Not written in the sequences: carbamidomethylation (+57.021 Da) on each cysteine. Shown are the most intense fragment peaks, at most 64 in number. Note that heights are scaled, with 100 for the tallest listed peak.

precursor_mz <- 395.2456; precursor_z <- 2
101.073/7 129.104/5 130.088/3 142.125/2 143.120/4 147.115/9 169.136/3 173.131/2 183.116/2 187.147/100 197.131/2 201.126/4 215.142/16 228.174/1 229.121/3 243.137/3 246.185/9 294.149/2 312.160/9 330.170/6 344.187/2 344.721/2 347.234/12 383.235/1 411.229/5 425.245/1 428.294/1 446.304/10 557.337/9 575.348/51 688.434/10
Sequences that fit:
1. TLEVTVK	0.99
Modifications: none
Formula: C35H64N8O12
Share of listed intensity explained: 92%
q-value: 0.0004
Organism: Brochothrix thermosphacta
Order not fixed by the main ion series: none
Fragment annotation: 187.147 a2; 575.348 y5; 215.142 b2; 347.234 y3; 688.434 y6; 446.304 y4; 147.115 y1; 312.160 int(EVT-H2O); 557.337 y5-H2O; 246.185 y2; 330.170 int(EVT); 129.104 y1-H2O; 201.126 int(VT); 130.088 y1-NH3; 229.121 int(EV); 243.137 int(LE); 344.721 y6^2; 173.131 int(VT-CO); 183.116 int(VT-H2O); 197.131 b2-H2O; 344.187 b3; 425.245 b4-H2O; 228.174 y2-H2O; 428.294 y4-H2O

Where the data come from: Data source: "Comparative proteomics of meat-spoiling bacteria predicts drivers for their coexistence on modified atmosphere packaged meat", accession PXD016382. Experimental condition: material: bacterial cells; medium: meat simulation medium; time: exponential growth phase. Cleaved with trypsin. Which instrument and fragmentation? Q Exactive HF-X and HCD.